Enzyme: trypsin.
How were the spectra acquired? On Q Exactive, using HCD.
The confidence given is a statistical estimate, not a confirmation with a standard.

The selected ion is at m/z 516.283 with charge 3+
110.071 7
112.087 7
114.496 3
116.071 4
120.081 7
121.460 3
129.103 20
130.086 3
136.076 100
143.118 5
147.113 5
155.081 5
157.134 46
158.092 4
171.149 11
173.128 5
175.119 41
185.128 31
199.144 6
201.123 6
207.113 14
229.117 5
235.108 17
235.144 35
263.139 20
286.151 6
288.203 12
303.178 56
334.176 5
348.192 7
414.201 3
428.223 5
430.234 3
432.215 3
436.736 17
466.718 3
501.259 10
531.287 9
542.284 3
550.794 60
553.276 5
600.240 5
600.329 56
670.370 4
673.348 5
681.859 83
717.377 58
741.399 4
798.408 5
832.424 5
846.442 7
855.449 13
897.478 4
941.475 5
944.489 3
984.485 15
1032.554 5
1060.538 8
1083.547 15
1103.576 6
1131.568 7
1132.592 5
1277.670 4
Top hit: IAYVVENARVEQR
P(correct): 99%
Lower-ranked matches: none in contention
Formula: C67H111N21O21
Calculated monoisotopic mass: 1545.8263 Da
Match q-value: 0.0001
Order not fixed by the main ion series: N7-R9, V10-E11
Ion assignments: 136.076 (Imm-Y), 681.859 (y11^2), 550.794 (y9^2), 717.377 (y12^2), 600.329 (y10^2), 303.178 (y2), 157.134 (a2), 175.119 (y1), 235.144 (internal YV-CO), 185.128 (b2), 263.139 (internal YV), 235.108 (internal AY), 436.736 (y7^2), 1083.547 (y9-NH3), 984.485 (y8-NH3), 207.113 (internal AY-CO), 855.449 (y7-NH3), 171.149 (internal VV-CO), 501.259 (y8^2), 531.287 (y4), 112.087 (Imm-R-NH3), 348.192 (b3), 199.144 (internal VV), 286.151 (y2-NH3), 201.123 (internal VE-CO), 334.176 (internal AYV), 428.223 (y7-NH3^2), 673.348 (y11-NH3^2), 229.117 (internal VE), 741.399 (y6-NH3), 158.092 (y1-NH3), 670.370 (y5-NH3), 542.284 (y9-NH3^2), 414.201 (internal VENA)